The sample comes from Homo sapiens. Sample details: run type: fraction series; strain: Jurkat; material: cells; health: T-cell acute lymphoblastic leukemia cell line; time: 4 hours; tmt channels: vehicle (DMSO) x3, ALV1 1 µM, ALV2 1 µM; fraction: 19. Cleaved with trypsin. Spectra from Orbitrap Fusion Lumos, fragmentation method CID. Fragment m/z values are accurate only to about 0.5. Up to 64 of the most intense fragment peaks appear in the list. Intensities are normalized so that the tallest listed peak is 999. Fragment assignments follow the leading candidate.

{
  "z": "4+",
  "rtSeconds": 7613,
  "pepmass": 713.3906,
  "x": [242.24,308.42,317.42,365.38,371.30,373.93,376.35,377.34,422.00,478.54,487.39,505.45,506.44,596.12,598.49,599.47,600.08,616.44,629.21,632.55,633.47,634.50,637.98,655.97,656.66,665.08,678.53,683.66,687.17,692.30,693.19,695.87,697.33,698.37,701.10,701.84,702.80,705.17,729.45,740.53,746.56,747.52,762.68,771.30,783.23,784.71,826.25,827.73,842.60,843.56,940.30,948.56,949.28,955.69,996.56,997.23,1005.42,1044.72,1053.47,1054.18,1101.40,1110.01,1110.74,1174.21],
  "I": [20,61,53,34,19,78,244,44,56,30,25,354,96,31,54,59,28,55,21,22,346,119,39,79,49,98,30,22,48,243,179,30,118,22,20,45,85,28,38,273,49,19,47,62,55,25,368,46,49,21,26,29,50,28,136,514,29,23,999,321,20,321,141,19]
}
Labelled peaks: 376.35 = y1 +K(tmt), 505.45 = y2 +E, 633.47 = y3 +Q, 746.56 = y4 +I, 373.93 = y4++, 827.73 = y12++, 948.56 = y14++ +NQ, 955.69 = b6, 784.71 = b11++, 1053.47 = b16++, 1110.01 = b17++ +I, 487.39 = y2-H2O, 616.44 = y3-NH3, 377.34 = y1 isotope, 506.44 = y2 isotope, 634.50 = y3 isotope, 747.52 = y4 isotope
Rank 1: (tmt)-ENQQIINQIQESHAEIIQEK(tmt) - 0.99
Elemental formula: C117[13C]8H206N32[15N]2O41; Calculated mass: 2849.5289 Da; Error: +1.5 ppm; Cleavages seen: 7 of 19; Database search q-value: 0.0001; Protein: RB1-inducible coiled-coil protein 1 (RB1CC1, Q8TDY2); Position in protein: 1020-1039; Neutral mass: 2849.533 Da